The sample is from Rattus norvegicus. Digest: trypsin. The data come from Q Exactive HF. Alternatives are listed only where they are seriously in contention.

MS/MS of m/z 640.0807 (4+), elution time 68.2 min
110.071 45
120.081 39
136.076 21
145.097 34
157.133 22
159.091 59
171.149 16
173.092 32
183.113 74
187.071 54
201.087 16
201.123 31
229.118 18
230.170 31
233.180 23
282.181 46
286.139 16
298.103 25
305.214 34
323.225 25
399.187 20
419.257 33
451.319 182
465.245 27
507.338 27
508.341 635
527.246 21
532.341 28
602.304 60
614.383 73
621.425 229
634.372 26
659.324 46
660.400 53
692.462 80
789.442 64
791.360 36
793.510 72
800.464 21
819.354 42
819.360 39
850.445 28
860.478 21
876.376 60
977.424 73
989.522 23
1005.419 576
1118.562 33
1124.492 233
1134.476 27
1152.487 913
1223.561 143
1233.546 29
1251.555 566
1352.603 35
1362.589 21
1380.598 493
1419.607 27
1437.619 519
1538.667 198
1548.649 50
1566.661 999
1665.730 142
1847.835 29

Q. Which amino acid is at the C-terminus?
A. K, that is, lysine.

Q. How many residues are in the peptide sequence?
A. 18 residues.

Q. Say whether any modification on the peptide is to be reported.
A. Yes, this peptide carries a TMTpro tag on the N-terminus, carbamidomethylation on C1, carbamidomethylation on C4 and a TMTpro tag on K18.

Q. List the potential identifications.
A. [TMTpro]-C[Carbamidomethyl]HGC[Carbamidomethyl]GEFVEGEVVTALGK[TMTpro]
Conf.: very high

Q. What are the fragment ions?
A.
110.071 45 imm(H)
120.081 39 imm(F)
136.076 21 none
145.097 34 int(TA-CO)
157.133 22 none
159.091 59 none
171.149 16 none
173.092 32 int(TA)
183.113 74 int(VT-H2O)
187.071 54 int(GE)
201.087 16 none
201.123 31 int(VT)
229.118 18 int(VE)
230.170 31 none
233.180 23 none
282.181 46 none
286.139 16 int(VEG)
298.103 25 none
305.214 34 tag ion
323.225 25 none
399.187 20 none
419.257 33 none
451.319 182 y(1)
465.245 27 b(1)
507.338 27 none
508.341 635 y(2)
527.246 21 none
532.341 28 none
602.304 60 b(2)
614.383 73 none
621.425 229 y(3)
634.372 26 none
659.324 46 b(3)
660.400 53 none
692.462 80 y(4)
789.442 64 none
791.360 36 a(4)
793.510 72 y(5)
800.464 21 none
819.354 42 b(4)
819.360 39 none
850.445 28 none
860.478 21 none
876.376 60 b(5)
977.424 73 a(6)
989.522 23 none
1005.419 576 b(6)
1118.562 33 none
1124.492 233 a(7)
1134.476 27 b(7)-H2O
1152.487 913 b(7)
1223.561 143 a(8)
1233.546 29 b(8)-H2O
1251.555 566 b(8)
1352.603 35 a(9)
1362.589 21 b(9)-H2O
1380.598 493 b(9)
1419.607 27 b(10)-H2O
1437.619 519 b(10)
1538.667 198 a(11)
1548.649 50 b(11)-H2O
1566.661 999 b(11)
1665.730 142 b(12)
1847.835 29 b(14)-H2O

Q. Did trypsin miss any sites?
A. Count: 0.